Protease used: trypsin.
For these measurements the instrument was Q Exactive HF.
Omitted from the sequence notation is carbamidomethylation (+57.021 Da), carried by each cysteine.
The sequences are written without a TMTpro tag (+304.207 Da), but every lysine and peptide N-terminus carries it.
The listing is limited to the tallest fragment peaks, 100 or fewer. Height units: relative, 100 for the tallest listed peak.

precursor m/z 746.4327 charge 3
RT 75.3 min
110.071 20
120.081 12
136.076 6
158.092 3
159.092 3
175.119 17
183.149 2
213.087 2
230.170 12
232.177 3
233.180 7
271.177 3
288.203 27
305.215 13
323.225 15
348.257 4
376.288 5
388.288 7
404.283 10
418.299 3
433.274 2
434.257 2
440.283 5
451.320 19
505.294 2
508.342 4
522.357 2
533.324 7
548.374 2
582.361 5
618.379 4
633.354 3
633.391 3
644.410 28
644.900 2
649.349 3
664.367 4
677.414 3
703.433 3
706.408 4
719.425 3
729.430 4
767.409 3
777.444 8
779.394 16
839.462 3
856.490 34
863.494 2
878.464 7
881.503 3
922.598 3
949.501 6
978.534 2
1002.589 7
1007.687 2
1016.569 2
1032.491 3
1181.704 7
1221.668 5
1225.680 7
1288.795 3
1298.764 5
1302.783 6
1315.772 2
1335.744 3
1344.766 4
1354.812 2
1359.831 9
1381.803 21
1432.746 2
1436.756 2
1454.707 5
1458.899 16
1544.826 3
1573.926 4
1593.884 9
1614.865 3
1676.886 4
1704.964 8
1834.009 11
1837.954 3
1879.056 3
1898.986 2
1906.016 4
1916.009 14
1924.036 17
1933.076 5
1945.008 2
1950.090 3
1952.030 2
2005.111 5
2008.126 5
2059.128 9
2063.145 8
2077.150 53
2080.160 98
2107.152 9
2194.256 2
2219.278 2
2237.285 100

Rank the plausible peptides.
VEMDVAKPDLTAALR
Confidence: confident, 99%

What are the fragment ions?
158.092 y(1)-NH3+, 175.119 y(1)+, 271.177 y(2)-NH3+, 288.203 y(2)+, 305.215 intact tag, 376.288 a(1)+, 404.283 b(1)+, 533.324 b(2)+, 644.410 y(6)+, 644.900 y(9)++, 664.367 b(3)+, 779.394 b(4)+, 839.462 y(8)-NH3+, 856.490 y(8)+, 878.464 b(5)+, 949.501 b(6)+, 1288.795 y(9)+, 1359.831 y(10)+, 1381.803 b(7)+, 1458.899 y(11)+, 1573.926 y(12)+, 1593.884 b(9)+, 1704.964 y(13)+, 1834.009 y(14)+, 1879.056 b(12)+, 1933.076 b(13)-NH3+, 1950.090 b(13)+, 2237.285 p+

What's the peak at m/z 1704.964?
m/z 1704.964 is y(13)+: the last 13 residues (MDVAKPDLTAALR), charge 1+.

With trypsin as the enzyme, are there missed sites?
None.

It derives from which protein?
Glial fibrillary acidic protein (Gfap, P47819), residues 220 to 234.